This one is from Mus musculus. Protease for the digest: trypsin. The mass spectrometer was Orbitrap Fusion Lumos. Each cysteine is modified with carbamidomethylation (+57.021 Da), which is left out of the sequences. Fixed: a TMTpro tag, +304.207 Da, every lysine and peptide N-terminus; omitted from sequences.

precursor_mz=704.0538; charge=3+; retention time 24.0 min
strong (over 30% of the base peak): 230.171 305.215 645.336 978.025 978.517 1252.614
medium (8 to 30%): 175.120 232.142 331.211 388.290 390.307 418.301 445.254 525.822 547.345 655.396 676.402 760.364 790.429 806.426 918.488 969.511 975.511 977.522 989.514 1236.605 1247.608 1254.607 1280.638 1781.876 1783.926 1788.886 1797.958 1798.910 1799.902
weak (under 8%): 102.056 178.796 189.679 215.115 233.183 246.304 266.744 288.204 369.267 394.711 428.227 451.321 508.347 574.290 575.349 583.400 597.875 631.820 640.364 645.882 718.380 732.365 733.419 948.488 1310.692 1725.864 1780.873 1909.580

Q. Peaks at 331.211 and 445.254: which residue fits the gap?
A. The gap equals 114.043 and corresponds to asparagine (N), which has a residue mass of 114.043.

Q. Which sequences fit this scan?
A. IEENQKDAENVGR
Conf.: 99%
Alternative assignments: none in contention

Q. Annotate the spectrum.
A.
- y1, 175.120
- y2, 232.142
- y3, 331.211
- y4, 445.254
- y6, 645.336
- y7, 760.364
- b1, 418.301
- b2, 547.345
- b4, 790.429
- b5, 918.488
- b7++, 733.419
- y2-NH3, 215.115
- y4-NH3, 428.227
- a1, 390.307
- int. QKD, 676.402
- immonium E, 102.056
- cleaved tag, 305.215